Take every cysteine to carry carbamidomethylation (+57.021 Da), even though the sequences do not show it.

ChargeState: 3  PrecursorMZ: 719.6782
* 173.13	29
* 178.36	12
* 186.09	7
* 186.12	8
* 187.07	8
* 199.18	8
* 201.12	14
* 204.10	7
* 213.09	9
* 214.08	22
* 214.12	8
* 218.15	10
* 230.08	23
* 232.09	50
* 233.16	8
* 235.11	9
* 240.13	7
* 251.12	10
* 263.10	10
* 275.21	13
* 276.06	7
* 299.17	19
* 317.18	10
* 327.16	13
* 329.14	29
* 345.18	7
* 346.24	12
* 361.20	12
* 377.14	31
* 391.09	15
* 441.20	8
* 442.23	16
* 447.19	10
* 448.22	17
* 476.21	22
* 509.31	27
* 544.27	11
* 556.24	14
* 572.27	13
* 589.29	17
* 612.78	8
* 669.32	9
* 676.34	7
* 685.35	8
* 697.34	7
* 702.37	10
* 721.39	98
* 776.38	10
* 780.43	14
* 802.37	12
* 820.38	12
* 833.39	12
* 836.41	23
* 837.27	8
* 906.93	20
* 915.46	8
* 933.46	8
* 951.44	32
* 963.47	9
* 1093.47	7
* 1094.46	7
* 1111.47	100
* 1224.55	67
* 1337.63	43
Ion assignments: 173.13 = int. SL-28, 186.12 = int. NV-28, 201.12 = int. SL, 204.10 = a3, 213.09 = int. DP, 214.08 = b3-18, 214.12 = int. NV, 230.08 = int. DN, 232.09 = b3, 235.11 = int. YA, 263.10 = int. FD, 275.21 = y2, 276.06 = int. CD, 317.18 = a4, 327.16 = b4-18, 329.14 = int. DNV, 345.18 = b4, 346.24 = y3, 361.20 = y6^2+, 377.14 = int. FDN, 391.09 = int. CDD, 442.23 = int. DNVL, 447.19 = int. PDYA, 476.21 = int. FDNV, 509.31 = y4, 556.24 = y9^2+, 612.78 = y10^2+, 669.32 = y11^2+, 721.39 = y6, 802.37 = b8-18, 820.38 = b8, 833.39 = y14^2+, 836.41 = y7, 906.93 = y15^2+, 915.46 = b9-18, 933.46 = b9, 951.44 = y8, 963.47 = y16^2+, 1111.47 = y9, 1224.55 = y10, 1337.63 = y11
Proposed sequence: SGSLFDNVLICDDPDYAKK, 0.99
PTMs: only the fixed ones | Theoretical neutral mass: 2156.0096 Da | Precursor error: +1.5 ppm | Explained intensity: 79%

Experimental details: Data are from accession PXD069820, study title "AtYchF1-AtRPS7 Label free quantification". This sample is of Arabidopsis thaliana origin. Sample details: material: whole seedlings; time: 11 days old. Proteolysis: trypsin. How were the spectra acquired? On Orbitrap Fusion Lumos, using HCD.